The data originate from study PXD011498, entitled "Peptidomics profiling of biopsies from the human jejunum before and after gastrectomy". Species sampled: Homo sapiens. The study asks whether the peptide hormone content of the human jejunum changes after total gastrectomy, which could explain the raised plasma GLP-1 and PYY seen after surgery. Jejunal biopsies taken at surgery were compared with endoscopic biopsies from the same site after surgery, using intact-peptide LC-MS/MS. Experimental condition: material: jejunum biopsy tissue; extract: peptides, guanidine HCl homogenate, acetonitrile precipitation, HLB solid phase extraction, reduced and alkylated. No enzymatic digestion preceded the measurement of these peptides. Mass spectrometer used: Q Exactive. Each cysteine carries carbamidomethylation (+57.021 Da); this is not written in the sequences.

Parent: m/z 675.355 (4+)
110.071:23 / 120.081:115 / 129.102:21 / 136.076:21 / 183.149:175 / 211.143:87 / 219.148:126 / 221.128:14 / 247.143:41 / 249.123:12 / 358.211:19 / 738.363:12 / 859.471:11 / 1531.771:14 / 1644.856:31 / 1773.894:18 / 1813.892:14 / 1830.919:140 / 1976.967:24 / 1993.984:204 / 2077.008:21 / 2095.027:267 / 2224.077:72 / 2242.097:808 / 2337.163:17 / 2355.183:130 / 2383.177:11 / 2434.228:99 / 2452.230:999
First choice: FVPIFTYGELQRMQEKERNKGQ
Probability: 90%
Molecular formula: C120H188N34O35S | Monoisotopic mass: 2697.3697 Da | Explained intensity: 98% | Bond coverage: 10 of 21 | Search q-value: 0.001 | Source protein: Promotilin (MLN, P12872) | Residues: 26-47 | Precursor neutral mass: 2697.391 Da | Order not shown by the fragments: F1-V2, Q11-E15, K16-Q22
Fragment annotation:
110.071:23 (n/a) / 120.081:115 (imm. F) / 129.102:21 (n/a) / 136.076:21 (imm. Y) / 183.149:175 (internal PI-CO) / 211.143:87 (internal PI) / 219.148:126 (a2) / 221.128:14 (internal FT-CO) / 247.143:41 (b2) / 249.123:12 (internal FT) / 358.211:19 (internal PIF) / 738.363:12 (n/a) / 859.471:11 (y7) / 1531.771:14 (y12) / 1644.856:31 (y13) / 1773.894:18 (y14) / 1813.892:14 (y15-NH3) / 1830.919:140 (y15) / 1976.967:24 (y16-NH3) / 1993.984:204 (y16) / 2077.008:21 (y17-H2O) / 2095.027:267 (y17) / 2224.077:72 (y18-H2O) / 2242.097:808 (y18) / 2337.163:17 (y19-H2O) / 2355.183:130 (y19) / 2383.177:11 (n/a) / 2434.228:99 (y20-H2O) / 2452.230:999 (y20)